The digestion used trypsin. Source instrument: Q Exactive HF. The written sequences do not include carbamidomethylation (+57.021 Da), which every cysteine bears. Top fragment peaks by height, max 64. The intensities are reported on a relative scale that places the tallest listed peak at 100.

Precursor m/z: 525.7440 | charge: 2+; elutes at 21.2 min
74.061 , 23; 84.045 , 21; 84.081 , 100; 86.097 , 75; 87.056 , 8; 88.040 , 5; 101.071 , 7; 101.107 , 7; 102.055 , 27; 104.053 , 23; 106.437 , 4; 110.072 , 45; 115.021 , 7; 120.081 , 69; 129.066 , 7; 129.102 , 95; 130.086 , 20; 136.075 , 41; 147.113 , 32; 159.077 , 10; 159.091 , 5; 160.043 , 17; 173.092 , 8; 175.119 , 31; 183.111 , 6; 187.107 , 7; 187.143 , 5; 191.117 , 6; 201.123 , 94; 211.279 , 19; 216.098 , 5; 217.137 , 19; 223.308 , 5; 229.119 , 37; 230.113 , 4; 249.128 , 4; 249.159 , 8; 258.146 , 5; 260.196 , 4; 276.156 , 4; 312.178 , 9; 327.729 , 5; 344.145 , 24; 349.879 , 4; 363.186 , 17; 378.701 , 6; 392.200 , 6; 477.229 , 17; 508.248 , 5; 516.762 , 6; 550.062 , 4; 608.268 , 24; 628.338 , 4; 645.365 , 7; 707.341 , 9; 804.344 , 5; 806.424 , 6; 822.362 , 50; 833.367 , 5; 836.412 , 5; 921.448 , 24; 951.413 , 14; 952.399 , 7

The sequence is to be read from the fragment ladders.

From precursor m/z 525.7440 and charge 2+, the neutral mass comes to 1049.473 Da.

y ladder, read from the C-terminal end, beginning with water plus a proton (19.018):
y1 147.113: +128.095 = K
y2 276.156: +129.043 = E
y3 363.186: +87.030 = S
y4 477.229: +114.043 = N
y5 608.268: +131.039 = M
y6 707.341: +99.073 = V
y7 822.362: +115.021 = D
y8 951.413: +129.051 = E
From the last y ion up to MH+: 99.07 = V

b ions read from the N-terminal end; the starting point is a proton (1.007):
b2 229.119: +228.112 = a mass that would fit D + L/I, or E + V, or M + P
b3 344.145: +115.026 = D

Peptide match VEDVMNSEK; calc. mass 1049.470 Da.

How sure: near certain, 99%
Fragment annotation:
- imm K-NH3, 84.081
- y1-H2O, 129.102
- a2, 201.123
- y7, 822.362
- b2, 229.119
- y1, 147.113
- imm E, 102.055
- y5, 608.268
- b3, 344.145
- imm M, 104.053
- imm E-H2O, 84.045
- y1-NH3, 130.086
- y3, 363.186
- y4, 477.229
- y8, 951.413
- y6, 707.341
- imm N, 87.056
- imm K, 101.107
- imm D, 88.040
- y7-H2O, 804.344
- y2-H2O, 258.146
- y4-H2O++, 230.113
- y2, 276.156